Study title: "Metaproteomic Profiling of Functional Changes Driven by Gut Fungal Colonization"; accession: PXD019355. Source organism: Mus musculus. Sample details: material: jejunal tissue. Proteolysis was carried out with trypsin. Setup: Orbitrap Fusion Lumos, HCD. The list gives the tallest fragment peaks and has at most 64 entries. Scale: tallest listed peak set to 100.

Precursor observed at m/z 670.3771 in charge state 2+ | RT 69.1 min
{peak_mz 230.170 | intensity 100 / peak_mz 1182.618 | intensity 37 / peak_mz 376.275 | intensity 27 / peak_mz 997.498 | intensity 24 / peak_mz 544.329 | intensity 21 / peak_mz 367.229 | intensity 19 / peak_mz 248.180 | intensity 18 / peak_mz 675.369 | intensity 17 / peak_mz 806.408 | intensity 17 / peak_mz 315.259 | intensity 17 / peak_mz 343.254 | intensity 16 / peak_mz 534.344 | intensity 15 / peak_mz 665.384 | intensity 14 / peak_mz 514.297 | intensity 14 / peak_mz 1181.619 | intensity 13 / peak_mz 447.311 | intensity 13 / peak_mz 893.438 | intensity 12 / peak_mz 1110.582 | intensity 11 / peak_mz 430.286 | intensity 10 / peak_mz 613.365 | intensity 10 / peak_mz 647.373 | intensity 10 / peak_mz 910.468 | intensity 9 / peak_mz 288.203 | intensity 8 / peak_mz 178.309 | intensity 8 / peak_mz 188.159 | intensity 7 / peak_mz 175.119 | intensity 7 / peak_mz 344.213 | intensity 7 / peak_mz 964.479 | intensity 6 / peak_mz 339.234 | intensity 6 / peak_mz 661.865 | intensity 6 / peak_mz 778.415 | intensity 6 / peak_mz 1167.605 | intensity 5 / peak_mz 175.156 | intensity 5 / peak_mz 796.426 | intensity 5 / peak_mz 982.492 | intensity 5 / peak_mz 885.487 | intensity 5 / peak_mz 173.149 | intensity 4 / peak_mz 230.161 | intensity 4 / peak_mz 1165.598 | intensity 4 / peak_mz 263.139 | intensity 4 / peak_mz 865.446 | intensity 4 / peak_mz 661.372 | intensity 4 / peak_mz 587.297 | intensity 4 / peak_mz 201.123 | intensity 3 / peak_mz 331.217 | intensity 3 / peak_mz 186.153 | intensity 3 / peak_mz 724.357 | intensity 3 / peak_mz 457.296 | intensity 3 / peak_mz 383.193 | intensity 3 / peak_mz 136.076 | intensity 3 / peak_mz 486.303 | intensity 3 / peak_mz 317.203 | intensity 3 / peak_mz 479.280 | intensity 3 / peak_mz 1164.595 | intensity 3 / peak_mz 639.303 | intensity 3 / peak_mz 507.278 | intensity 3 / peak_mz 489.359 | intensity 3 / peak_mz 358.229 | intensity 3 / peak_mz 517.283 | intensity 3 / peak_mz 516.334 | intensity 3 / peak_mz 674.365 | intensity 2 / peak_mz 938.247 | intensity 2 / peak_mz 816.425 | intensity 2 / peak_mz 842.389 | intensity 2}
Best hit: (+229.16)-LSNMMSAK(+229.16)
How sure: 0.99
Mods: a TMT 6/10/11-plex tag on the N-terminus and a TMT 6/10/11-plex tag on K8
Calculated monoisotopic mass: 1338.7405 Da
Error: -0.7 ppm
Share of listed intensity explained: 58%
Bond coverage: 7 of 7
Source protein: Sphingosine-1-phosphate lyase 1 (Sgpl1, Q8R0X7)
Residues: 463-470
Species: Mus musculus
Fragment ions:
- cleaved tag, 230.170
- y1, 376.275
- y7, 997.498
- b3, 544.329
- b4, 675.369
- b5, 806.408
- a1, 315.259
- b1, 343.254
- y3, 534.344
- y4, 665.384
- y2, 447.311
- b6, 893.438
- b2, 430.286
- y4-H2O, 647.373
- y6, 910.468
- b7, 964.479
- precursor-NH3(2+), 661.865
- y5-H2O, 778.415
- y5, 796.426
- a6, 865.446
- precursor-H2O(2+), 661.372
- a3, 516.334